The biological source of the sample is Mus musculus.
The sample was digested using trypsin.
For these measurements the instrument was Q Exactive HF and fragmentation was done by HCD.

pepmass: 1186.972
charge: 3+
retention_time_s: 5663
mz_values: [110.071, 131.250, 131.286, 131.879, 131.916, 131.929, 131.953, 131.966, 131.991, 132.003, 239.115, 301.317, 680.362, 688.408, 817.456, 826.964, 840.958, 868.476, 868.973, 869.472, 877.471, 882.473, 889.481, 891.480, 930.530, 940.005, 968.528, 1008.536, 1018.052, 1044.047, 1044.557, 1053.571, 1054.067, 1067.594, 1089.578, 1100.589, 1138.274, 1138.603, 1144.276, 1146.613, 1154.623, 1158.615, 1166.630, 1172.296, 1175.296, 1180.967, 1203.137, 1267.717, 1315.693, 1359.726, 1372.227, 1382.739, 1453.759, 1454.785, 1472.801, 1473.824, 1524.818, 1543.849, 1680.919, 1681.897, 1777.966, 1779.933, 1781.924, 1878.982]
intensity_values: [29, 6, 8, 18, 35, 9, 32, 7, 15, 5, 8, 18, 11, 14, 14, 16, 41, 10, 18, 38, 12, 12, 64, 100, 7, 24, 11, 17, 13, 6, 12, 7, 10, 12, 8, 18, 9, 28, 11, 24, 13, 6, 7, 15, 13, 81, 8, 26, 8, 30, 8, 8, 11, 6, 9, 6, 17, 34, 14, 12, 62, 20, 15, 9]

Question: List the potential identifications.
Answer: NSPLVSRLTLYDIAHTPGVAADLSHIETRANVK (0.99)

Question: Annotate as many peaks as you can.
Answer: {"y6+": 688.408, "y7+": 817.456, "y8+": 930.530, "y9+": 1067.594, "y10+": 1154.623, "y11+": 1267.717, "y12+": 1382.739, "y13+": 1453.759, "y14+": 1524.818, "y17+": 1777.966, "y17++": 889.481, "y19++": 1008.536, "y20++": 1044.047, "y21++": 1100.589, "b12+": 1359.726, "b12++": 680.362, "b13+": 1472.801, "b14+": 1543.849, "b15+": 1680.919, "b15++": 840.958, "b16+": 1781.924, "b16++": 891.480, "b17+": 1878.982, "b17++": 940.005, "b18++": 968.528, "b19++": 1018.052, "b20++": 1053.571, "b22++": 1146.613, "b23++": 1203.137, "b13-H2O+": 1454.785, "b16-H2O++": 882.473, "b20-H2O++": 1044.557, "precursor-H2O+++": 1180.967, "int HT": 239.115, "Imm-H": 110.071, "b20++ isotope": 1054.067}

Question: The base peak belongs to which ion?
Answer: The peak at m/z 891.480 is b16++: the first 16 residues (NSPLVSRLTLYDIAHT), charge 2+.

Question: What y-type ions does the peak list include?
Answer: y6, y7, y8, y9, y10, y11, y12, y13, y14, y17, y19, y20 and y21.

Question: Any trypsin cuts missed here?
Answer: Total missed: 2 (after R7 and R29).

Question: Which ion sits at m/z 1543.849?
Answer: The m/z 1543.849 peak is b14+, meaning the first 14 residues (NSPLVSRLTLYDIA), charge 1+.